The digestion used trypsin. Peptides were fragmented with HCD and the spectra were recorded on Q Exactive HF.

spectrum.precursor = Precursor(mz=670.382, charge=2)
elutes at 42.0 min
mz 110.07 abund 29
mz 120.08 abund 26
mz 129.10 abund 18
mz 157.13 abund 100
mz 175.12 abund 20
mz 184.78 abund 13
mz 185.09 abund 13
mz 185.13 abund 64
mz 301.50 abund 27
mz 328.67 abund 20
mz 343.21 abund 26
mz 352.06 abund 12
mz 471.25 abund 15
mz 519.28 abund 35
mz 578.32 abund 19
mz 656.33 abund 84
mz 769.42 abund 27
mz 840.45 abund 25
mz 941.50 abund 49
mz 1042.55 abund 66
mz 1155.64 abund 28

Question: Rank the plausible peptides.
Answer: AILTTAIHAC(cam)RL [secure]

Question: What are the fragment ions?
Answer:
imm H 110.07
a2+ 157.13
b2+ 185.13
y8++ 471.25
y4+ 519.28
y10++ 578.32
y5+ 656.33
y6+ 769.42
y7+ 840.45
y8+ 941.50
y9+ 1042.55
y10+ 1155.64

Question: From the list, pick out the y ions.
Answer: y4, y5, y6, y7, y8, y9 and y10.